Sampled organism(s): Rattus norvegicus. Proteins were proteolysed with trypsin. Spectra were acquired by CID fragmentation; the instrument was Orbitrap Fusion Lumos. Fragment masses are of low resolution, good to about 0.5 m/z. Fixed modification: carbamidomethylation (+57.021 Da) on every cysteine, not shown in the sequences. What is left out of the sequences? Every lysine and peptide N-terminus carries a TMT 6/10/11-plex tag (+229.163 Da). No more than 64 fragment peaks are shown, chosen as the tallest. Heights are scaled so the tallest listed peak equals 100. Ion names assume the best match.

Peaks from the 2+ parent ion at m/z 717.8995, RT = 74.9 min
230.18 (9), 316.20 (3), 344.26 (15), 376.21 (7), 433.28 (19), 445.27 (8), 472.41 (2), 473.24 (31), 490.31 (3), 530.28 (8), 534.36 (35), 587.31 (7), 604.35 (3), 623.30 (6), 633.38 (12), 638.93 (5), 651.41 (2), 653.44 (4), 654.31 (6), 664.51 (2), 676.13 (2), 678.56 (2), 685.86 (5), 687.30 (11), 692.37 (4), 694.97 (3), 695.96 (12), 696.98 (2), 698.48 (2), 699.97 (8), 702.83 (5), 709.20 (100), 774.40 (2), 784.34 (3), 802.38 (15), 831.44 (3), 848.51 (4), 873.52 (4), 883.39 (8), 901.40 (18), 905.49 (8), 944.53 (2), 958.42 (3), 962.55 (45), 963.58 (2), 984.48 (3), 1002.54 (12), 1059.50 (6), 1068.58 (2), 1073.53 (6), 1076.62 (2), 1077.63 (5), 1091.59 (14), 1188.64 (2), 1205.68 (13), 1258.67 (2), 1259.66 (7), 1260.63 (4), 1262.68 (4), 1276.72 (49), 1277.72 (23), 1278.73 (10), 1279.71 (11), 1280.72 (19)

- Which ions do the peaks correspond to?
  316.20: a1
344.26: b1
376.21: y1
433.28: y2
445.27: a2
473.24: b2
530.28: b3
534.36: y3
587.31: b4
633.38: y4
687.30: a5
709.20: precursor-H2O 2+
774.40: a6
784.34: b6-H2O
802.38: b6
831.44: y6-NH3
848.51: y6
873.52: a7
883.39: b7-H2O
901.40: b7
905.49: y7
944.53: y8-H2O
962.55: y8
963.58: y8 isotope
984.48: b8-H2O
1002.54: b8
1059.50: b9
1073.53: y9-H2O
1091.59: y9

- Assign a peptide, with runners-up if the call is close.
  NEGGQSVTGK
ID confidence: 99%
Alternative assignments: none found

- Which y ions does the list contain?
  y1, y2, y3, y4, y6, y7, y8 and y9.